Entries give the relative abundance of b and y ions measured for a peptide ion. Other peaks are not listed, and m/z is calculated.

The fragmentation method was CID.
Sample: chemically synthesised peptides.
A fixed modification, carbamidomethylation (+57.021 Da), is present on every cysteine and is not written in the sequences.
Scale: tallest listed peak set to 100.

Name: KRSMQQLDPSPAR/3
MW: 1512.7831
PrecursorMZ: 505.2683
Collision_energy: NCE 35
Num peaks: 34
143.105 1 b2²⁺
172.108 1 y3²⁺
175.119 4 y1
186.621 1 b3²⁺
215.624 1 y4²⁺
246.156 2 y2
252.142 1 b4²⁺
264.150 7 y5²⁺
285.203 2 b2
316.171 3 b5²⁺
343.209 5 y3
372.235 3 b3
378.206 2 y7²⁺
380.200 3 b6²⁺
430.241 11 y4
436.742 11 b7²⁺
442.235 5 y8²⁺
494.256 100 b8²⁺
527.294 63 y5
542.782 2 b9²⁺
571.785 3 y10²⁺
586.298 5 b10²⁺
615.301 4 y11²⁺
631.334 5 b5
634.824 3 b11²⁺
642.321 14 y6
670.343 5 b12²⁺
693.351 26 y12²⁺
755.405 4 y7
759.393 1 b6
872.477 1 b7
883.463 1 y8
987.504 4 b8
1142.562 1 y10

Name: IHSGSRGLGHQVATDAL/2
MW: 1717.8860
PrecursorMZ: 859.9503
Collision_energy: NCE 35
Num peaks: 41
251.150 4 b2
318.166 1 y3
338.182 2 b3
395.204 1 b4
419.214 1 y4
433.236 1 b9²⁺
456.233 2 y9²⁺
482.236 3 b5
490.251 3 y5
541.285 1 y11²⁺
565.794 17 b11²⁺
589.319 3 y6
615.329 24 b12²⁺
619.336 1 y12²⁺
638.337 4 b6
650.847 26 b13²⁺
662.852 1 y13²⁺
691.363 2 y14²⁺
695.358 3 b7
701.371 11 b14²⁺
717.378 5 y7
734.879 17 y15²⁺
758.884 100 b15²⁺
794.403 73 b16²⁺
803.408 22 y16²⁺
808.442 14 b8
854.437 1 y8
865.464 3 b9
911.458 7 y9
1002.523 18 b10
1024.542 1 y10
1081.564 3 y11
1130.581 13 b11
1229.650 14 b12
1237.665 1 y12
1300.687 2 b13
1324.697 1 y13
1381.718 6 y14
1401.735 1 b14
1468.750 14 y15
1605.809 1 y16

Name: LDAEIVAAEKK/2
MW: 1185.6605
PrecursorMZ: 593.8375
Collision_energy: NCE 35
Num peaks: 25
229.118 13 b2
273.666 1 y5²⁺
275.208 19 y2
300.155 8 b3
323.200 2 y6²⁺
379.742 4 y7²⁺
404.250 6 y3
429.198 24 b4
444.263 2 y8²⁺
475.287 14 y4
479.782 100 y9²⁺
520.785 2 b10²⁺
537.295 26 y10²⁺
542.282 17 b5
546.325 35 y5
641.350 9 b6
645.393 66 y6
712.388 6 b7
758.477 44 y7
783.425 6 b8
887.520 20 y8
912.467 21 b9
958.557 20 y9
1040.562 5 b10
1073.584 5 y10

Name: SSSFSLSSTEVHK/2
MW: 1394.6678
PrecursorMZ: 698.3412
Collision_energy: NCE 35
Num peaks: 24
262.103 2 b3
284.172 13 y2
383.240 10 y3
394.201 1 y7²⁺
409.172 5 b4
494.259 6 y9²⁺
496.204 6 b5
512.283 10 y4
567.793 28 y10²⁺
609.288 14 b6
611.309 34 y11²⁺
613.330 15 y5
625.288 6 b12²⁺
700.362 1 y6
783.352 2 b8
787.394 100 y7
884.400 2 b9
900.479 42 y8
987.511 51 y9
1013.442 3 b10
1112.511 8 b11
1134.579 10 y10
1221.611 8 y11
1249.570 19 b12

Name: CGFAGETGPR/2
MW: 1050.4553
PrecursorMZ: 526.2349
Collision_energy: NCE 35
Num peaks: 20
175.119 5 y1
218.059 13 b2
272.172 8 y2
280.145 1 y5²⁺
329.193 19 y3
344.175 2 y7²⁺
365.128 91 b3
417.709 9 y8²⁺
430.241 32 y4
436.165 26 b4
446.220 5 y9²⁺
559.283 11 y5
616.305 82 y6
622.229 13 b6
687.342 100 y7
723.277 7 b7
780.298 5 b8
834.410 29 y8
877.351 5 b9
891.432 5 y9

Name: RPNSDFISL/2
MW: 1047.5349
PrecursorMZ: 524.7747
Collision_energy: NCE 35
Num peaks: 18
219.134 53 y2
228.122 1 b4²⁺
254.161 4 b2
332.218 4 y3
359.169 1 b6²⁺
368.204 1 b3
415.711 10 b7²⁺
455.236 1 b4
459.227 55 b8²⁺
479.286 1 y4
570.263 3 b5
594.313 1 y5
681.345 1 y6
717.331 14 b6
795.388 2 y7
830.416 100 b7
892.441 1 y8
917.448 19 b8

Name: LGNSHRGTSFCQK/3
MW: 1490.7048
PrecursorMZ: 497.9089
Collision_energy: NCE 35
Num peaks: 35
147.113 1 y1
171.113 2 b2
218.105 1 y3²⁺
255.127 1 b5²⁺
275.171 1 y2
285.156 1 b3
291.639 1 y4²⁺
333.178 3 b6²⁺
335.155 1 y5²⁺
361.688 2 b7²⁺
372.188 1 b4
412.212 3 b8²⁺
414.189 1 y7²⁺
435.202 7 y3
455.728 4 b9²⁺
492.240 100 y8²⁺
509.247 1 b5
529.262 1 b10²⁺
560.769 5 y9²⁺
582.270 2 y4
604.285 16 y10²⁺
609.278 5 b11²⁺
661.307 31 y11²⁺
665.348 6 b6
669.302 2 y5
673.307 11 b12²⁺
689.818 50 y12²⁺
722.369 1 b7
770.350 1 y6
823.417 1 b8
827.372 2 y7
910.449 1 b9
983.473 1 y8
1057.517 1 b10
1120.532 1 y9

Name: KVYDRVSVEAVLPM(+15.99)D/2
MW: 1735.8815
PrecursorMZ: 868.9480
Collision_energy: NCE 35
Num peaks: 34
281.080 2 y2
378.133 57 y3
391.234 1 b3
474.269 1 b8²⁺
491.217 18 y4
506.261 4 b4
538.790 1 b9²⁺
574.309 1 b10²⁺
590.285 1 y5
616.321 1 y11²⁺
623.843 4 b11²⁺
661.323 3 y6
662.362 3 b5
680.385 9 b12²⁺
728.912 3 b13²⁺
755.366 3 y13²⁺
761.430 4 b6
790.365 4 y7
802.429 14 b14²⁺
804.901 2 y14²⁺
848.462 2 b7
889.434 1 y8
947.531 8 b8
976.466 1 y9
1075.534 1 y10
1076.573 9 b9
1147.611 6 b10
1231.635 7 y11
1246.679 39 b11
1346.662 1 y12
1359.763 100 b12
1456.816 1 b13
1509.725 1 y13
1608.794 1 y14

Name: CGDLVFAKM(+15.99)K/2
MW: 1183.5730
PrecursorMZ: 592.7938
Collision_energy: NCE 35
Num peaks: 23
218.059 9 b2
294.148 20 y2
320.678 1 y5²⁺
333.086 72 b3
370.212 2 y6²⁺
422.243 16 y3
426.754 11 y7²⁺
446.170 30 b4
446.223 30 b8²⁺
484.268 15 y8²⁺
493.280 30 y4
512.778 8 y9²⁺
519.741 5 b9²⁺
545.239 34 b5
640.349 100 y5
692.307 13 b6
739.417 48 y6
763.344 14 b7
852.501 35 y7
891.439 10 b8
967.528 8 y8
1024.550 1 y9
1038.475 10 b9

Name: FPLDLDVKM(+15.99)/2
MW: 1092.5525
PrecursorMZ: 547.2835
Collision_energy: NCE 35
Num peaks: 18
166.053 9 y1
245.128 16 b2
294.148 11 y2
311.167 1 y5²⁺
358.213 8 b3
393.217 47 y3
425.223 4 y7²⁺
464.761 5 b8²⁺
473.749 100 y8²⁺
508.244 20 y4
586.324 5 b5
621.328 23 y5
701.350 49 b6
736.355 39 y6
800.419 15 b7
849.439 40 y7
928.514 24 b8
946.491 6 y8

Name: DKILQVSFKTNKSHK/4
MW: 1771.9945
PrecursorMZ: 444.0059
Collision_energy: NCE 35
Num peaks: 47
147.113 3 y1
167.104 1 y4³⁺
186.106 1 y3²⁺
205.119 1 y5³⁺
238.801 1 y6³⁺
244.129 6 b2
281.500 1 y7³⁺
284.172 1 y2
299.682 16 b5²⁺
307.174 1 y5²⁺
330.522 3 y8³⁺
349.216 5 b6²⁺
353.878 12 b9³⁺
357.213 9 b3
359.533 9 y9³⁺
371.204 3 y3
387.561 4 b10³⁺
392.556 10 y10³⁺
392.732 10 b7²⁺
421.746 5 y7²⁺
435.242 100 y11³⁺
468.273 12 b12³⁺
470.297 10 b4
472.937 8 y12³⁺
495.280 18 y8²⁺
497.284 1 b13³⁺
499.299 6 y4
510.631 21 y13³⁺
530.313 47 b9²⁺
538.796 50 y9²⁺
542.970 12 b14³⁺
553.330 3 y14³⁺
588.330 55 y10²⁺
598.356 24 b5
613.342 1 y5
637.859 1 b11²⁺
652.359 8 y11²⁺
697.424 5 b6
708.902 2 y12²⁺
714.389 1 y6
745.422 1 b13²⁺
765.444 1 y13²⁺
784.456 1 b7
813.952 1 b14²⁺
931.525 1 b8
1059.620 1 b9
1076.585 1 y9

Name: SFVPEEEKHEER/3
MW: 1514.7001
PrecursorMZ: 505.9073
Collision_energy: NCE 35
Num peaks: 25
175.119 1 y1
217.106 1 y3²⁺
235.108 27 b2
285.635 2 y4²⁺
304.162 1 y2
334.176 12 b3
349.683 1 y5²⁺
414.204 3 y6²⁺
431.229 1 b4
433.204 1 y3
542.259 1 b9²⁺
543.247 2 y8²⁺
560.271 1 b5
570.263 2 y4
591.773 100 y9²⁺
606.780 1 b10²⁺
641.307 79 y10²⁺
671.302 1 b11²⁺
689.314 1 b6
698.358 1 y5
714.841 1 y11²⁺
818.357 1 b7
827.401 1 y6
946.452 1 b8
956.443 1 y7